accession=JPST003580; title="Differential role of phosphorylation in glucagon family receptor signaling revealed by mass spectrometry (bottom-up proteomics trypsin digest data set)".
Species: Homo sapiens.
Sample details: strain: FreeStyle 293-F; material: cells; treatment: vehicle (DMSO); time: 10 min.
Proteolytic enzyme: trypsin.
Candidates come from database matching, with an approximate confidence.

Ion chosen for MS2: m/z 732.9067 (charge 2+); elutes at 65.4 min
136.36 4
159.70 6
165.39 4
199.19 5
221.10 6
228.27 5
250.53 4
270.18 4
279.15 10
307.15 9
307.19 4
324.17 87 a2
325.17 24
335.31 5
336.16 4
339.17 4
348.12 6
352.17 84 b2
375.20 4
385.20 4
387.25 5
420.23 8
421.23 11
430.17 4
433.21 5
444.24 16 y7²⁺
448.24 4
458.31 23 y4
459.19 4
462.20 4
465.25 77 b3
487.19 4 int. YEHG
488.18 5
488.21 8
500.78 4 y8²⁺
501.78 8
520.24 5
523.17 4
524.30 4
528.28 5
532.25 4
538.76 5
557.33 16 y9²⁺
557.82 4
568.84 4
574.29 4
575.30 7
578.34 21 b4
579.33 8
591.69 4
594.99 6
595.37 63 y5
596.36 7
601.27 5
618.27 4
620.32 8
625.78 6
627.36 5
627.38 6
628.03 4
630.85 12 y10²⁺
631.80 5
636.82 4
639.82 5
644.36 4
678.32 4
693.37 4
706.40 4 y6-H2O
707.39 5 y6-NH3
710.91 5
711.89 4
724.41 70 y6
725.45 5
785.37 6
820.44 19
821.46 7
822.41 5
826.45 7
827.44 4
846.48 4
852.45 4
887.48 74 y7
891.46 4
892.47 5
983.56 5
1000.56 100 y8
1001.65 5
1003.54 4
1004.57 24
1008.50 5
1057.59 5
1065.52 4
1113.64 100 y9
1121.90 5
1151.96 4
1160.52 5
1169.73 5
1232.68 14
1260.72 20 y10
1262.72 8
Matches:
* (+57.02)-FFILYEHGLLR | 85%
Monoisotopic mass: 1463.7925 Da
Intensity explained: 62%
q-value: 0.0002
Protein: Myosin phosphatase Rho-interacting protein (MPRIP, Q6WCQ1)
Position in protein: 73-83
Organism: Homo sapiens
Order taken from the database: G8-R11